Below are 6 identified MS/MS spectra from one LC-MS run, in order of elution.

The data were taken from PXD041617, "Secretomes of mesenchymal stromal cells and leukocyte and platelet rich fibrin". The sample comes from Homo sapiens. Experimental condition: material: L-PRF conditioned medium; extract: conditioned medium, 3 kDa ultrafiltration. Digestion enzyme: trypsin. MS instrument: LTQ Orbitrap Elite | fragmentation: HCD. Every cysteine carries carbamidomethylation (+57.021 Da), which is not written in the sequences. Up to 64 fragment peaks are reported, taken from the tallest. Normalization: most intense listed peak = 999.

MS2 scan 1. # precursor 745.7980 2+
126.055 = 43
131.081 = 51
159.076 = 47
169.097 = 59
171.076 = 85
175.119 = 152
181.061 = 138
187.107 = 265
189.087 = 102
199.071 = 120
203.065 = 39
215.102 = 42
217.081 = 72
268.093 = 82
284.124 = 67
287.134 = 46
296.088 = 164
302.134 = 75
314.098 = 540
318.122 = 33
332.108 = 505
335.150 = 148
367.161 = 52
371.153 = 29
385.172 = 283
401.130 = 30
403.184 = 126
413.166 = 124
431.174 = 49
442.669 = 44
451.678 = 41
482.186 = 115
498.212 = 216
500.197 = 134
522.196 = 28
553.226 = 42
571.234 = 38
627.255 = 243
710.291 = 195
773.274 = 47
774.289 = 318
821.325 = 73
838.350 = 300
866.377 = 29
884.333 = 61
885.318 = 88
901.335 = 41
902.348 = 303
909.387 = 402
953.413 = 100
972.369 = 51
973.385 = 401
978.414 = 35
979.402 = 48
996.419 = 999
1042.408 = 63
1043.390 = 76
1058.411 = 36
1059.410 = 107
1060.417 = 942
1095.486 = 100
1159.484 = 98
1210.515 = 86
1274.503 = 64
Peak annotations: 175.119 = y1; 335.150 = y2; 498.212 = y3; 627.255 = y4; 774.289 = y5; 902.348 = y6; 451.678 = y6++; 973.385 = y7; 1060.417 = y8; 1159.484 = y9; 1274.503 = y10; 217.081 = b2; 332.108 = b3; 431.174 = b4; 318.122 = y2-NH3; 710.291 = y5-CH4SO; 838.350 = y6-CH4SO; 884.333 = y6-H2O; 885.318 = y6-NH3; 442.669 = y6-H2O++; 909.387 = y7-CH4SO; 996.419 = y8-CH4SO; 1042.408 = y8-H2O; 1043.390 = y8-NH3; 522.196 = y8-NH3++; 1095.486 = y9-CH4SO; 1210.515 = y10-CH4SO; 199.071 = b2-H2O; 314.098 = b3-H2O; 413.166 = b4-H2O; 500.197 = b5-H2O; 571.234 = b6-H2O; 189.087 = a2; 403.184 = a4; 131.081 = internal SA-CO; 159.076 = internal SA; 169.097 = internal VS-H2O; 187.107 = internal VS; 203.065 = internal SD; 215.102 = internal DV; 284.124 = internal SDV-H2O; 287.134 = internal SAQ; 302.134 = internal SDV
What it could be:
1. ESDVSAQM[+15.9949]EYCR: 99%
Bonds covered: 10 of 11
Protein: Fibrinogen beta chain (FGB, P02675)

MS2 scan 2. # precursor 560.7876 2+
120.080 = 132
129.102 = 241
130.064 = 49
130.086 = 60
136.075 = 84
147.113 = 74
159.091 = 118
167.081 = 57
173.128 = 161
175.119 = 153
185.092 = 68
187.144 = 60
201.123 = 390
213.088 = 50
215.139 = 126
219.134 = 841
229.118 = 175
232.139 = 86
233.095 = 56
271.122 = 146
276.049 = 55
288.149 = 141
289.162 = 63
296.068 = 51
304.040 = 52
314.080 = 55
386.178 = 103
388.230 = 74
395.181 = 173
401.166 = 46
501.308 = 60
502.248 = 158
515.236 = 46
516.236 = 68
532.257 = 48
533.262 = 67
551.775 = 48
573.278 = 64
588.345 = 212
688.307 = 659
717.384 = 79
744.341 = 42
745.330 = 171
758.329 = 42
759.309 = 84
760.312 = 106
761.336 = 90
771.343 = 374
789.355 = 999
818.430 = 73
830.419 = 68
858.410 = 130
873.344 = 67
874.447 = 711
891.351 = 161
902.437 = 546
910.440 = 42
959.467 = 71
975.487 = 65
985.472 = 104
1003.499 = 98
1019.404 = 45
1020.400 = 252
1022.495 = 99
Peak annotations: 219.134 = y2; 288.149 = b2; 573.278 = b5; 688.307 = b6; 789.355 = b7; 395.181 = b7++; 902.437 = b8; 502.248 = b9++; 201.123 = y2-H2O; 271.122 = b2-NH3; 771.343 = b7-H2O; 386.178 = b7-H2O++; 985.472 = b9-H2O; 874.447 = a8; 167.081 = internal PS-H2O; 185.092 = internal PS; 187.144 = internal TI-CO; 215.139 = internal TI; 401.166 = internal PSTD
What it could be:
1. MRPSTDTITV: 99%
Bonds covered: 6 of 9

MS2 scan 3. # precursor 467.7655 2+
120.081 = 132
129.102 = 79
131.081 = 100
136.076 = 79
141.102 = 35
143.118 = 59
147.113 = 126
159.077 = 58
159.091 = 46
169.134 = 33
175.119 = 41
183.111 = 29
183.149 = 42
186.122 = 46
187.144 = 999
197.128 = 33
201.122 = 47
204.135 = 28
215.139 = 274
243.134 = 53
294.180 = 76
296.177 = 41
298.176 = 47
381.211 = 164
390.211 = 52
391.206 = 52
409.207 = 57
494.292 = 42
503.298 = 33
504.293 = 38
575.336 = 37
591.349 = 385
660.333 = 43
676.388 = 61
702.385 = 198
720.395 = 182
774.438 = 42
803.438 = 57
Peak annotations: 147.113 = y1; 294.180 = y2; 381.211 = y3; 494.292 = y4; 591.349 = y5; 296.177 = y5++; 720.395 = y6; 215.139 = b2; 129.102 = y1-H2O; 702.385 = y6-H2O; 197.128 = b2-H2O; 187.144 = a2; 183.111 = internal LS-H2O; 201.122 = internal LS; 243.134 = internal LE; 298.176 = internal PLS; 120.081 = imm(F)
What it could be:
1. TLEPLSFK: 99%
Bonds covered: 6 of 7
Protein: Coagulation factor XIII A chain (F13A1, P00488)

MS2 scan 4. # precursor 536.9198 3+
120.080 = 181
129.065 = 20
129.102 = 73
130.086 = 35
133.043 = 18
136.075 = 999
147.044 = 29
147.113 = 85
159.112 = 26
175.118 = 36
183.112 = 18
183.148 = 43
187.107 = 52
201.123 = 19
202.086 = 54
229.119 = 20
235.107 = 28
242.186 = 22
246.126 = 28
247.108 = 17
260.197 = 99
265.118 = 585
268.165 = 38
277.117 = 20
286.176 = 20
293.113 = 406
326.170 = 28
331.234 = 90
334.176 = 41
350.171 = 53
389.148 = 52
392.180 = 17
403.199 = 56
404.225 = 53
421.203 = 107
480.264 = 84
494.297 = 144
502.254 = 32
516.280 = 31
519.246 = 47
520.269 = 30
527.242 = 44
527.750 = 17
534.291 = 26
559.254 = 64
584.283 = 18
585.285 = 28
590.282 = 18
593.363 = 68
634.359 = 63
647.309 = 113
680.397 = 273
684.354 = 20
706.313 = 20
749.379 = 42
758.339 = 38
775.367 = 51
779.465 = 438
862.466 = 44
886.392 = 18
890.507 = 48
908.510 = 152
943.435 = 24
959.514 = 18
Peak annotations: 175.118 = y1; 404.225 = y3; 519.246 = y4; 590.282 = y5; 647.309 = y6; 775.367 = y7; 389.148 = b3; 559.254 = b5; 706.313 = b6; 758.339 = y7-NH3; 886.392 = y8-NH3; 133.043 = a1; 246.126 = a2; 120.080 = imm(F)
What it could be:
1. CLDLGFQQGADTQR: 90%
Bonds covered: 9 of 13
Protein: Complement factor I (CFI, P05156)

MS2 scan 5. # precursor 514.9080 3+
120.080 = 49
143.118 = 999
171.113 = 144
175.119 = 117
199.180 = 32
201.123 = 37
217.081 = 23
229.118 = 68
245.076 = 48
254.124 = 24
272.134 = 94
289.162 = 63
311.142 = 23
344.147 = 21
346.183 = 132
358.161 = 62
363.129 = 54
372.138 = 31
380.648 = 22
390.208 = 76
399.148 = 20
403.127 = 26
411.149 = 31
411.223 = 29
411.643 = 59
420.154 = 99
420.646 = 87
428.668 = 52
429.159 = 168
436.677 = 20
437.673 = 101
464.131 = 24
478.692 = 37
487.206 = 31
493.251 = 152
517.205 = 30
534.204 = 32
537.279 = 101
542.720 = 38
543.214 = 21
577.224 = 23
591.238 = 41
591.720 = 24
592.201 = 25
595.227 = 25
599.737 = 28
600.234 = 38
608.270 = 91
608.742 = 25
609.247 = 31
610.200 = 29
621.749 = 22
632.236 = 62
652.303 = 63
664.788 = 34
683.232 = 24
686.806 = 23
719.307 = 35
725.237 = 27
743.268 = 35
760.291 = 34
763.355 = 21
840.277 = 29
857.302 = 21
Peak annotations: 175.119 = y1; 289.162 = y2; 390.208 = y3; 537.279 = y4; 652.303 = y5; 686.806 = y11++; 171.113 = b2; 763.355 = b7; 272.134 = y2-NH3; 621.749 = y10-NH3++; 143.118 = a2; 201.123 = internal EV-CO; 229.118 = internal EV; 120.080 = imm(F)
What it could be:
1. GLIDEVNQDFTNR and a sodium ion in place of a proton (+21.982 Da), position not fixed by the fragments: 90%
Protein: Fibrinogen alpha chain (FGA, P02671)

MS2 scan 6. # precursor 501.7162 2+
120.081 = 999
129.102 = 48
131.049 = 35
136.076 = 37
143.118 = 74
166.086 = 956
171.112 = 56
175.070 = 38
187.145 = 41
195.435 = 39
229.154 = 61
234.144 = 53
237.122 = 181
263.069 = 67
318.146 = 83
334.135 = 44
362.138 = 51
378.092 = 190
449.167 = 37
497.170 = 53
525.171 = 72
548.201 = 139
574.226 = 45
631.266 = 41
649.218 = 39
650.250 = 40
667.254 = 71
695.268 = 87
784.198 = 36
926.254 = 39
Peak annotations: 166.086 = y1; 237.122 = y2; 171.112 = b2; 318.146 = b3; 548.201 = b5; 695.268 = b6; 631.266 = b6-CH4SO; 143.118 = a2; 263.069 = internal M[+15.9949]D; 362.138 = internal VM[+15.9949]D; 378.092 = internal M[+15.9949]DD; 449.167 = internal DDFA; 120.081 = imm(F)
What it could be:
1. AVM[+15.9949]DDFAAF: 99%
Bonds covered: 6 of 8
Protein: Albumin (ALB, P02768)